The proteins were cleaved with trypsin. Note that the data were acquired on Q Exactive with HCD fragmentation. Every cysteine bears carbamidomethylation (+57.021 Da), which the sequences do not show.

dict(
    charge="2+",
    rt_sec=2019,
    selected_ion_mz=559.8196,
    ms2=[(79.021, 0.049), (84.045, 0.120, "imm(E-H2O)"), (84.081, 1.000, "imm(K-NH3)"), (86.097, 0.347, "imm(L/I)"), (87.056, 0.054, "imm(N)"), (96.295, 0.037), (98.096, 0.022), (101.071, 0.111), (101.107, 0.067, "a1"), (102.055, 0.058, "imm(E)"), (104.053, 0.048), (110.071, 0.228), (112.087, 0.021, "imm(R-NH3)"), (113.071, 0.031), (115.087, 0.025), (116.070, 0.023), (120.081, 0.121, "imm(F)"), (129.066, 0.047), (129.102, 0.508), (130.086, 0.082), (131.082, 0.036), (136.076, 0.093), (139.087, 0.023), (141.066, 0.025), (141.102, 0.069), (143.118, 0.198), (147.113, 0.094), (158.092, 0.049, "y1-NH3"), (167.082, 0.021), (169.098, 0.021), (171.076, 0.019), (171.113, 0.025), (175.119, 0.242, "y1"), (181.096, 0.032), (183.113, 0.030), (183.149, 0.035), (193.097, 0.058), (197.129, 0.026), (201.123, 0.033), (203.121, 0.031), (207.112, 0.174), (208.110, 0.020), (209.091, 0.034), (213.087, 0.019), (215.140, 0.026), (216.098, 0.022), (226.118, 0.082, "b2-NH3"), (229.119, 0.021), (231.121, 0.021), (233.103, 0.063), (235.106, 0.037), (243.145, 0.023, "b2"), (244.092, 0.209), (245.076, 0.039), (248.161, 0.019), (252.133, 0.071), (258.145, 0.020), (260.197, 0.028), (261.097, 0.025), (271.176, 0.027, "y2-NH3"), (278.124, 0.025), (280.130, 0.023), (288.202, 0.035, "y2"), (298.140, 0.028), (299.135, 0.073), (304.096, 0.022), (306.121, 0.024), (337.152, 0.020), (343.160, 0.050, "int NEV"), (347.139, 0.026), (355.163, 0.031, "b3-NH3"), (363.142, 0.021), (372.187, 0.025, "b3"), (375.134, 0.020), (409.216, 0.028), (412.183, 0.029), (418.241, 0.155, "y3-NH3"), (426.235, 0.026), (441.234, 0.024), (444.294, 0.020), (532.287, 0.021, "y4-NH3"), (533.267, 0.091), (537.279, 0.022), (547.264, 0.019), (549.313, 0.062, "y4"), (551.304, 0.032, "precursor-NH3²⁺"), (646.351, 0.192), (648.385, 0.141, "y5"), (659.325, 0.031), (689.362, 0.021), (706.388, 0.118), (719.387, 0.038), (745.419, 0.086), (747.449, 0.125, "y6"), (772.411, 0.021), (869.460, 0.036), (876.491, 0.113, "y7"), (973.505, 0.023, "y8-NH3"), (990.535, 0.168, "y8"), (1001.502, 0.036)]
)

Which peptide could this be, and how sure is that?
KNEVVNFLR - 0.99

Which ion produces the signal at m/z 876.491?
The annotation at m/z 876.491 is y7, which stands for the last 7 residues (EVVNFLR), charge 1+.

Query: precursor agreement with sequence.
Computed m/z 559.8195, giving +0.2 ppm error.

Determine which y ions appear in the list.
y1, y2, y4, y5, y6, y7 and y8.